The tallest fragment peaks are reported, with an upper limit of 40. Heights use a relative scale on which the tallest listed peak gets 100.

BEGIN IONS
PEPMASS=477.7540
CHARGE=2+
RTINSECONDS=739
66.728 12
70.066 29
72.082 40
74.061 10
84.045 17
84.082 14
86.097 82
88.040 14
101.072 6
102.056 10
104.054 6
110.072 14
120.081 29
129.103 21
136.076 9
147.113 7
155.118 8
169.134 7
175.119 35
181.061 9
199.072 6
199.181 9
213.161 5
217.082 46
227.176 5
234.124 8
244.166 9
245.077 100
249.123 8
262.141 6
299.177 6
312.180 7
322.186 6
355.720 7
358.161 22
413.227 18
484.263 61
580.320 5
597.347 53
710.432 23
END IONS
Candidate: DELLATHR, confident
PTMs: none; Chemical formula: C40H67N13O14; Taxon: Myxococcus xanthus; Measured neutral mass: 953.493 Da
Assignments:
74.061: imm T
84.045: imm E-18
86.097: imm L/I
88.040: a1
102.056: imm E
110.072: imm H
175.119: y1
199.181: internal LL-28
217.082: a2
227.176: internal LL
234.124: y4-17(2+)
245.077: b2
299.177: y5(2+)
312.180: y2
355.720: y6(2+)
358.161: b3
413.227: y3
484.263: y4
580.320: y5-17
597.347: y5
710.432: y6

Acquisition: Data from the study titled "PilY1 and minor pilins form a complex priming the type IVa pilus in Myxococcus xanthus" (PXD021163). The analysed material came from Myxococcus xanthus DK 1622. Recorded for this sample: strain: DK1622 derivative. Enzyme used for proteolysis: trypsin. Spectrometer: Q Exactive.